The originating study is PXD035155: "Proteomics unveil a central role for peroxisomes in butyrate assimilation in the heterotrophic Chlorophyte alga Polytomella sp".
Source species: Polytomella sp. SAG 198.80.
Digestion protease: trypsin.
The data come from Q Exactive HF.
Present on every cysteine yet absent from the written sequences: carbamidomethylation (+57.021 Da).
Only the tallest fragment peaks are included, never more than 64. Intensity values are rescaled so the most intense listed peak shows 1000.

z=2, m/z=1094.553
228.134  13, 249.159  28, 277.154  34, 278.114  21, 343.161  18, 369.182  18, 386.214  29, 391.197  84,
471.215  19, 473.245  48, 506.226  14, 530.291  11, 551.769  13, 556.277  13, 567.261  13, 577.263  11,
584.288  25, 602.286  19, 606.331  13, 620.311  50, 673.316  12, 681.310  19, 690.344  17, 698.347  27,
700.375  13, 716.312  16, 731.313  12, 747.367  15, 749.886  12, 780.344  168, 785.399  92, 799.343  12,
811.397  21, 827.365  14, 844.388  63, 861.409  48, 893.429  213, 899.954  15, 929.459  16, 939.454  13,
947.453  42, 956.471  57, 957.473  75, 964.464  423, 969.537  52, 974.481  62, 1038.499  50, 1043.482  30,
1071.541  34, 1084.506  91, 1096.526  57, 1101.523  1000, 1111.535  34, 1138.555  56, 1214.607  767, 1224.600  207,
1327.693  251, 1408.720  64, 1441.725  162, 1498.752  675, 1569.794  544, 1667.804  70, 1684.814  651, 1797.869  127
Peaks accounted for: 386.214 y3 +PNR; 473.245 y4 +S; 620.311 y5 +F; 780.344 y6 +C; 893.429 y7 +L; 964.464 y8 +A; 1101.523 y9 +H; 1214.607 y10 +I; 1327.693 y11 +I; 1441.725 y12 +N; 1498.752 y13 +G; 749.886 y13++; 1569.794 y14 +A; 785.399 y14++; 1684.814 y15 +D; 956.471 y17++ +NL; 277.154 b2 +LY; 391.197 b3 +N; 690.344 b6 +LDA; 747.367 b7 +G; 861.409 b8 +N; 1084.506 y9-NH3; 1667.804 y15-NH3; 602.286 b5-NH3; 673.316 b6-NH3; 844.388 b8-NH3; 957.473 b9-NH3; 249.159 a2; 228.134 internal NL; 278.114 internal YN; 343.161 internal NLD; 506.226 internal YNLD
Proposed peptide: LYNLDAGNIIHALCFSPNR
Chance of being right: 99%
Not ruled out: nothing close
Modified residues: only the fixed ones
Monoisotopic mass: 2187.0895 Da
Share of listed intensity explained: 84%
Bonds covered: 15 of 18
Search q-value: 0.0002
Measured neutral mass: 2187.091 Da
Order not shown by the fragments: L1-Y2, P17-R19